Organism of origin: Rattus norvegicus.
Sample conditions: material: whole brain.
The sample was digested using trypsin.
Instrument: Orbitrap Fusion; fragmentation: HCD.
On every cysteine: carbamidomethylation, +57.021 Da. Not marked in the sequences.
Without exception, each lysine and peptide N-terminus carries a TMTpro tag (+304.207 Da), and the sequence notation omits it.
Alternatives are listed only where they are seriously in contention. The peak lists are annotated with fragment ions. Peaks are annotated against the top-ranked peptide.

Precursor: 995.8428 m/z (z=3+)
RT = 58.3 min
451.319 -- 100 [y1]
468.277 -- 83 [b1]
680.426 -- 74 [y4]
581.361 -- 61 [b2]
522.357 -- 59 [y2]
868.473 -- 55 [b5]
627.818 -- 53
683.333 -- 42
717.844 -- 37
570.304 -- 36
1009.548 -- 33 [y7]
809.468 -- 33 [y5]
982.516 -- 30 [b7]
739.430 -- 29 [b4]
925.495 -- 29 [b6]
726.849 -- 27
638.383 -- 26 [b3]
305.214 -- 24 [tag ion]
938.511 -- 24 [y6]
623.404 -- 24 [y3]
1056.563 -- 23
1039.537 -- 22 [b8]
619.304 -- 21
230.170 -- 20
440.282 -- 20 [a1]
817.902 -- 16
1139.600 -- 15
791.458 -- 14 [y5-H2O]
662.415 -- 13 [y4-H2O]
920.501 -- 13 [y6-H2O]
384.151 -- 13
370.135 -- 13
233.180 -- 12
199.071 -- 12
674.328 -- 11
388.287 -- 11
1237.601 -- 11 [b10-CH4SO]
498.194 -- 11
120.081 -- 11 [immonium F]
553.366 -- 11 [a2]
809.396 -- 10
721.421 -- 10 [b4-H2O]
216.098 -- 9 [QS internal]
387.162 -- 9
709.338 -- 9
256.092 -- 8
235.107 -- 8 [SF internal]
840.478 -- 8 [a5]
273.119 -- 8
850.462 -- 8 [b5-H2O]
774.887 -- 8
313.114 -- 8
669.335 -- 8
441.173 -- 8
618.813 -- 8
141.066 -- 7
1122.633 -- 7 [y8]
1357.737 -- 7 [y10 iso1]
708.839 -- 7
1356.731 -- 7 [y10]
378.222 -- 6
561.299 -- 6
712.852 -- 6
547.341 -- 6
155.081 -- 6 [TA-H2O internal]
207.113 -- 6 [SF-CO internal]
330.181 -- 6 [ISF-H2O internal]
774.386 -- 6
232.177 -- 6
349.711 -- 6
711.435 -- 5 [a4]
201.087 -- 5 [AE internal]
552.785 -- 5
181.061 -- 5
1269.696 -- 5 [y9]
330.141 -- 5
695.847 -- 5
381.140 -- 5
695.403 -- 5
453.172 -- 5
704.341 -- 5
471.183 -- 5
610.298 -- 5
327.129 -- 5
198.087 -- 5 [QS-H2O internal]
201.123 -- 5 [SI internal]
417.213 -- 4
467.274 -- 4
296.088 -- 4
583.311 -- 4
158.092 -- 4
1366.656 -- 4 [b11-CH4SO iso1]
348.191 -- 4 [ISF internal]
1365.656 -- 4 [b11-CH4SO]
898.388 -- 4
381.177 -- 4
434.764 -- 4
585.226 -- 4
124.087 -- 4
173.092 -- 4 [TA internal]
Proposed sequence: YIGTEGGGM[Oxidation]DQSISFLAEEGTAK 99%
Modified residues: oxidation on M9
Calculated monoisotopic mass: 2984.4934 Da
Matched intensity: 60%
Bond coverage: 18 of 22
Protein match: N-acetylgalactosamine kinase (Galk2, Q5XIG6)
Location: 181-203
Observed mass: 2984.507 Da
Residues whose order the peaks leave open: M9-I13